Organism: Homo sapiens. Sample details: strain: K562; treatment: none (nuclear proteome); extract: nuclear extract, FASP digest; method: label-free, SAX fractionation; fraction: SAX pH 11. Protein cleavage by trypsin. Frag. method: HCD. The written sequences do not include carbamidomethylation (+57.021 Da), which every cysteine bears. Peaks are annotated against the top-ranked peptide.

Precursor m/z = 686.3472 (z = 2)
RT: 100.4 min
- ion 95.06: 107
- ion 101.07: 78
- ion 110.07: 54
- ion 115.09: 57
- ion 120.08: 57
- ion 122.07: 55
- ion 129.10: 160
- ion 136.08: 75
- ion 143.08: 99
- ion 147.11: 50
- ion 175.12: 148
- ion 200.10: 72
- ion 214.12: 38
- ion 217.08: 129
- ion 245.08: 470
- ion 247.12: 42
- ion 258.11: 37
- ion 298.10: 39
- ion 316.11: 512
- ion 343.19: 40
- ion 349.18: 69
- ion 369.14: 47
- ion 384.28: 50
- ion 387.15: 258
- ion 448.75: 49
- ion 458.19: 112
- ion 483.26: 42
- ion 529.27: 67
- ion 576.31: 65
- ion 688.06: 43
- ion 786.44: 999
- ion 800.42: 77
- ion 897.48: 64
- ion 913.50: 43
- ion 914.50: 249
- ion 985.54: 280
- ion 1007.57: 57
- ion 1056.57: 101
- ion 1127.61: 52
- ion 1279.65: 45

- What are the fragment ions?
  175.12 → y1
349.18 → y3
576.31 → y5
786.44 → y7
914.50 → y8
985.54 → y9
1056.57 → y10
1127.61 → y11
245.08 → b2
316.11 → b3
387.15 → b4
458.19 → b5
897.48 → y8-NH3
448.75 → y8-H2O++
298.10 → b3-H2O
369.14 → b4-H2O
217.08 → a2
115.09 → int AA-CO
143.08 → int AA
200.10 → int AQ
214.12 → int AAA
101.07 → Q immonium

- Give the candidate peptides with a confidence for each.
  DEAAAQPLNLSSR, probability 99%

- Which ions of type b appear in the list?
  b2, b3, b4 and b5.

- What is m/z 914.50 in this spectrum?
  m/z 914.50 is due to y8, that is, the last 8 residues (QPLNLSSR), charge 1+.

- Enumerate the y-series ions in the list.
  y1, y3, y5, y7, y8, y9, y10 and y11.